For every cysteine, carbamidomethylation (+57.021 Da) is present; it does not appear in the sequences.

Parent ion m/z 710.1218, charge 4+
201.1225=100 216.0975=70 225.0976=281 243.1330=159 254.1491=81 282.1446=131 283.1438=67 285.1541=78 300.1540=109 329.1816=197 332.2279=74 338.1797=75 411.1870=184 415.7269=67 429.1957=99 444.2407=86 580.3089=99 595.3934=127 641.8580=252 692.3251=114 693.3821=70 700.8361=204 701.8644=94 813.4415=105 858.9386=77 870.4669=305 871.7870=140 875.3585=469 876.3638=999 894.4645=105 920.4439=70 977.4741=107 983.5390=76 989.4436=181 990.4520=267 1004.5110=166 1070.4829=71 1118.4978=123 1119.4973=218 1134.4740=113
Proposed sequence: SHIEIIHGYATFADGPRPTVEVN[Deamidated]GKK - likely, 80% / anything else - unlikely, 20%
Precursor neutral mass: 2836.458 Da
Interpreted peaks: 225.0976 (b2); 329.1816 (y6-H2O++); 332.2279 (y3); 338.1797 (b3); 415.7269 (b7++); 444.2407 (b8++); 580.3089 (b5); 641.8580 (y12++); 693.3821 (b6); 858.9386 (y16++); 871.7870 (y24+++); 894.4645 (y17++); 1004.5110 (y19++)

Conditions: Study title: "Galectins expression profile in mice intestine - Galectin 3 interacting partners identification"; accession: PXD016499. The sample material stems from Mus musculus. Experimental condition: strain: C57BL/6; material: jejunum enterocytes. Proteolysis: trypsin. Spectra were acquired by HCD fragmentation.